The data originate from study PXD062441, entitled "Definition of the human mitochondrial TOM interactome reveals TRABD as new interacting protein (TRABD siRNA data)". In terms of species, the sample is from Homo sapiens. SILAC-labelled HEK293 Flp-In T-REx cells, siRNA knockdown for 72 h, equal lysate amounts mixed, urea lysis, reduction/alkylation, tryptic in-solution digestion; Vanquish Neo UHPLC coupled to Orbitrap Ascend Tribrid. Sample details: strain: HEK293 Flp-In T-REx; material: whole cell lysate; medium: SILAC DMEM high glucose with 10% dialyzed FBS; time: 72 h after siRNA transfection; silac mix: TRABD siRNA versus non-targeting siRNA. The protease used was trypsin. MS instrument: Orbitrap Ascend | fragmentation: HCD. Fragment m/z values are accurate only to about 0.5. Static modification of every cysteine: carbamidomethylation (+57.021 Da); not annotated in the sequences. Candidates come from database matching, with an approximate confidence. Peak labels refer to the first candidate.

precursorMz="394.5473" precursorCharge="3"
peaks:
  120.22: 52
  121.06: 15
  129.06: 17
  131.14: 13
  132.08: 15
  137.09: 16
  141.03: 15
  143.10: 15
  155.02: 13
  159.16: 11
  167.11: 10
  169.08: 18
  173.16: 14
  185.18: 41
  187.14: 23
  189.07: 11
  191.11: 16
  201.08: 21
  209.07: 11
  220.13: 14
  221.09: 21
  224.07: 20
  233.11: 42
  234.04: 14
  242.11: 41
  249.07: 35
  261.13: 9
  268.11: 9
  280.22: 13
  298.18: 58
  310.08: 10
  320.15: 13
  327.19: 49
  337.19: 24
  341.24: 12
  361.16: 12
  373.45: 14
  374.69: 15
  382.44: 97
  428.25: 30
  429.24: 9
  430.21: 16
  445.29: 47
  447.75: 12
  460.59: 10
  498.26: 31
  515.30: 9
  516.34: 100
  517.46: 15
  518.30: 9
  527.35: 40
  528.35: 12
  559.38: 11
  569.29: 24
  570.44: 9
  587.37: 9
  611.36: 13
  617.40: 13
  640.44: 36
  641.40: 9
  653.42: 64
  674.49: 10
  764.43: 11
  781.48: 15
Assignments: F immonium at 120.22; a2 at 159.16; y1-H2O at 167.11; b2-H2O at 169.08; y1 at 185.18; b2 at 187.14; y2-H2O at 280.22; y2 at 298.18; y5 2+ at 327.19; y3 at 445.29; y7 2+ at 447.75; y8 2+ or y4-H2O at 498.26; y4 at 516.34; y4 M+1 at 517.46; y5 at 653.42; y6 at 781.48
Leading candidate: EGTLQHAFLR[Label:13C(6)15N(4)] (prob. 0.99)
Modified residues: a heavy SILAC label on R10
Chemical formula: C46[13C]6H82N12[15N]4O15
Theoretical neutral mass: 1180.6228 Da
Mass error: -2.3 ppm
Explained intensity: 39%
Residues the ladder does not order: E1-G2